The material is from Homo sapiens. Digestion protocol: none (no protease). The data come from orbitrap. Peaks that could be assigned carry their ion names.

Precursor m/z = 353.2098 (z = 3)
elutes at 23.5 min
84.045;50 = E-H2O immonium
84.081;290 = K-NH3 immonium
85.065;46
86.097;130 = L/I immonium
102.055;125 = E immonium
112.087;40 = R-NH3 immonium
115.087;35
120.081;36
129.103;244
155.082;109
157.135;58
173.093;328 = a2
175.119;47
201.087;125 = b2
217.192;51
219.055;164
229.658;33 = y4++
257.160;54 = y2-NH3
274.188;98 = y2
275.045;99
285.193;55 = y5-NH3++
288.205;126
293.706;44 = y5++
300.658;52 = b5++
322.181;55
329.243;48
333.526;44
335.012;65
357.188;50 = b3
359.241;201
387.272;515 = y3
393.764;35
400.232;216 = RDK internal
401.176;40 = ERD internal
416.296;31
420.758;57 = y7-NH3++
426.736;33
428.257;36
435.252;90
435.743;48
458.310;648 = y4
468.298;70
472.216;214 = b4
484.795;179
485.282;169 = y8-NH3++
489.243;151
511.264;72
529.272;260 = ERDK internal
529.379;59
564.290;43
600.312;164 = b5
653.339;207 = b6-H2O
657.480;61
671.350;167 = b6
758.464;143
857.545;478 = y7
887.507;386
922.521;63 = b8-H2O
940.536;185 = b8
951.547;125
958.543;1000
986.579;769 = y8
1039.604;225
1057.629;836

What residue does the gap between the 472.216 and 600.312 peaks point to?
Between the peaks lies a gap of 128.096, matching lysine (K), for which the residue mass is 128.095.

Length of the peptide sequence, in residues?
The peptide has 9 residues.

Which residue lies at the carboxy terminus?
Valine, V.

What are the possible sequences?
AERDKALRV 0.99

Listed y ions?
y2, y3, y4, y5, y7 and y8.

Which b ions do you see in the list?
b2, b3, b4, b5, b6 and b8.

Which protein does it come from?
tRNA (uracil-5-)-methyltransferase homolog A (TRMT2A, Q8IZ69), residues 120 to 128.

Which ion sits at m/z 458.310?
You are looking at y4 at m/z 458.310, which corresponds to the last 4 residues (ALRV), charge 1+.